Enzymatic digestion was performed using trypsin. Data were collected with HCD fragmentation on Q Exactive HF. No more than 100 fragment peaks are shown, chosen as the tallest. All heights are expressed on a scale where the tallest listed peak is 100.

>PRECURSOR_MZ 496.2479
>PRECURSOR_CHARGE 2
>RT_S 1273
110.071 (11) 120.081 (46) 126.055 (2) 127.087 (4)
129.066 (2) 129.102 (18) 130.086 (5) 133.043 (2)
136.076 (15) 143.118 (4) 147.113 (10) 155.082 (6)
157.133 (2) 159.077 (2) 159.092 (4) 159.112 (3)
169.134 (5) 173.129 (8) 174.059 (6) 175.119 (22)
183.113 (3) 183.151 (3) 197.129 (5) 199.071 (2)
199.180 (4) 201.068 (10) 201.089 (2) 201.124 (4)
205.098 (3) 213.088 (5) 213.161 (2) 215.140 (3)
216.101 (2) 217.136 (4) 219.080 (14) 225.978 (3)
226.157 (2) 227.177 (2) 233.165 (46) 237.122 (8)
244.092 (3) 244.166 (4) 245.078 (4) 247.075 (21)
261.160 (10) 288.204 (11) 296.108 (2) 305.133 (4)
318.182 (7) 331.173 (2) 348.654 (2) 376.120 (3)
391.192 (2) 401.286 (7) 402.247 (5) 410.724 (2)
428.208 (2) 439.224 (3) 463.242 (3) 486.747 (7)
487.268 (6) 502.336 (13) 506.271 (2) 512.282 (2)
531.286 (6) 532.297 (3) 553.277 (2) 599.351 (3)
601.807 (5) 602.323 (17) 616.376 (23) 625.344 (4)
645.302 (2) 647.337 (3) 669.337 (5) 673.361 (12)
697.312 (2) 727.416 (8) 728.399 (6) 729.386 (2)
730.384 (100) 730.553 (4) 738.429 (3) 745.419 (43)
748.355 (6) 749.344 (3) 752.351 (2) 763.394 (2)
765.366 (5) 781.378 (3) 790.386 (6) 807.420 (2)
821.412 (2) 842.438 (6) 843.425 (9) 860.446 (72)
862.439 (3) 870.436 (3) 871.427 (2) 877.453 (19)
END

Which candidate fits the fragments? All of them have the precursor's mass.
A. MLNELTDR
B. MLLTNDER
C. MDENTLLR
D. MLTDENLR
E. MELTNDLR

Option C: MDENTLLR. Totals of matched b and y ions: 3 for A, 2 for B, 9 for C, 5 for D and 3 for E.

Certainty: 99%
Ions assigned:
y1 175.119
a2 219.080
b2 247.075
y2 288.204
b3 376.120
y3 401.286
y4 502.336
y5-NH3 599.351
y5 616.376
y6-H2O 727.416
y6-NH3 728.399
y6 745.419
y7-H2O 842.438
y7-NH3 843.425
y7 860.446
Probable second peptide in the scan: LFGAAEVQR, charge 2, m/z 495.77; its peaks: b2 261.160, b3 318.182, y3 402.247, y4 531.286, y5 602.323, y6 673.361, y7 730.384, y8 877.453